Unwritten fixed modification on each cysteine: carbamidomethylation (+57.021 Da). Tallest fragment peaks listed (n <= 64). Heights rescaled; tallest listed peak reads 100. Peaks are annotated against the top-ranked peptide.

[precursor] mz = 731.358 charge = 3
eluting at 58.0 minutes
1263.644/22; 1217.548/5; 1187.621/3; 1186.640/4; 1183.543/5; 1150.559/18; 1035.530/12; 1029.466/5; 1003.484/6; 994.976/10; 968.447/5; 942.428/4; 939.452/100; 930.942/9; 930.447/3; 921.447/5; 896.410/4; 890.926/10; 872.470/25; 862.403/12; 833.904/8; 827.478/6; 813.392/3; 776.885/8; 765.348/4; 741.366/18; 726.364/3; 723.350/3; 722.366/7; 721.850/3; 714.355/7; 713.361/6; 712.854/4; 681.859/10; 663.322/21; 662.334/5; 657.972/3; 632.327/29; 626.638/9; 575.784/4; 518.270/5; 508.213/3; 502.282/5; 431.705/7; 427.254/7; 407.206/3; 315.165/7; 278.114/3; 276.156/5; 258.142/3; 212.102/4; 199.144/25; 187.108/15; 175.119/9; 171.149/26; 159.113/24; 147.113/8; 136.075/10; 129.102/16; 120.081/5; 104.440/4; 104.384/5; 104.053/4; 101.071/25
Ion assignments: Imm-Q at 101.07 | Imm-F at 120.08 | a2+ at 159.11 | y1+ at 175.12 | b2+ at 187.11 | b3+ at 315.17 | y4+ at 502.28 | y17+++ at 626.64 | y11++ at 662.33 | y12++ at 712.85 | y12++ M+1 at 713.36 | y13++ at 741.37 | y14++ at 776.89 | y7-NH3+ at 813.39 | y15++ at 833.90 | y16++ at 890.93 | y17-H2O++ at 930.45 | y17-NH3++ at 930.94 | y17++ at 939.45 | y18-NH3++ at 994.98 | y18++ at 1003.48 | b12-NH3+ at 1217.55
Rank 1: SVQPNNAGTAFFQVNDGNRR (99%)
Modifications: none; Calculated monoisotopic mass: 2191.0519 Da; Matched intensity: 45%; Residues the ladder does not order: S1-V2, A10-D16, G17-R19
Looks chimeric with: VVIDYPKLEEEK, 2+, precursor 731.39. Ions: y1+ at 147.11 | b2+ at 199.14 | y2+ at 276.16 | b4+ at 427.25 | y7+ at 872.47 | y8+ at 1035.53 | y9+ at 1150.56 | b10+ at 1186.64 | y10+ at 1263.64

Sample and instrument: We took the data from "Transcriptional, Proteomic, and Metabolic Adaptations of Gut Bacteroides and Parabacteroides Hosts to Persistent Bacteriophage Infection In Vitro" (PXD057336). Digestion: trypsin. Run on Orbitrap Exploris 480, fragmented with HCD.